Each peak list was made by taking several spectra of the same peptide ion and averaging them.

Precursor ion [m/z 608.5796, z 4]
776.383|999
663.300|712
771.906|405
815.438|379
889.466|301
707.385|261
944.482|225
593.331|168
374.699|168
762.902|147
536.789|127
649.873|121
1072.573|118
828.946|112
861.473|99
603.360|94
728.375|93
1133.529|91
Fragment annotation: 603.36 (y5) | 815.44 (y7) | 944.48 (y8) | 1072.57 (y9) | 536.79 (y9^2) | 593.33 (y10^2) | 649.87 (y11^2) | 707.39 (y12^2) | 771.91 (y13^2) | 663.30 (b5) | 776.38 (b6) | 889.47 (b7) | 1133.53 (b9) | 762.90 (y13-H2O^2) | 861.47 (a7)
Match: LYRDDLLEDLLKEPDELTIK 0.99
Modifications: none; Chemical formula: C109H179N25O37; Intensity explained: 92%; Cleavages seen: 10 of 19

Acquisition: The analysed material came from Zea mays. Fragmentation = CID.